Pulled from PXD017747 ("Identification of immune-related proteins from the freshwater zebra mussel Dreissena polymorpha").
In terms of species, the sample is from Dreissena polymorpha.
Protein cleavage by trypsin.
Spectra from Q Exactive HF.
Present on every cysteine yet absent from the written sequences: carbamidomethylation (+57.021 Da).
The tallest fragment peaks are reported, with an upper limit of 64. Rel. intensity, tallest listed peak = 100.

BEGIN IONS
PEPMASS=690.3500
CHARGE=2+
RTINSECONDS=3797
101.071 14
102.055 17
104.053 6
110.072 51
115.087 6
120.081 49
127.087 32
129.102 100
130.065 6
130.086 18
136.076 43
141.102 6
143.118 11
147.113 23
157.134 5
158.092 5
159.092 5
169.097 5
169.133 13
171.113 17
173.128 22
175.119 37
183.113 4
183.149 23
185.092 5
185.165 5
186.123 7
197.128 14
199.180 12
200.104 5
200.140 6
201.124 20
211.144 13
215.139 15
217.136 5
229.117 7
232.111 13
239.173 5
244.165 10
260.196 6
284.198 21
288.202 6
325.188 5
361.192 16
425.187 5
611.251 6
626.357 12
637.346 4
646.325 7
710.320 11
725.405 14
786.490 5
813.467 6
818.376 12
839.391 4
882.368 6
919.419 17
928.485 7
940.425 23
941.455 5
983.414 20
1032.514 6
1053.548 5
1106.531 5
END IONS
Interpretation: LGLLTGDVGEMM[Oxidation]K - uncertain / LGLLTGDVGEM[Oxidation]MK - uncertain
From protein: Xaa-Pro dipeptidase (DPMN_175637, A0A9D4IG83); Location: 345-357; Organism: Dreissena polymorpha; Precursor neutral mass: 1378.685 Da
Assignments (top candidate): 147.113 y1 | 425.187 y3 | 611.251 y5 | 710.320 y6 | 882.368 y8 | 983.414 y9 | 171.113 b2 | 284.198 b3 | 129.102 y1-H2O | 130.086 y1-NH3 | 361.192 y3-CH4SO | 646.325 y6-CH4SO | 919.419 y9-CH4SO | 143.118 a2 | 102.055 imm. E | 104.053 imm. M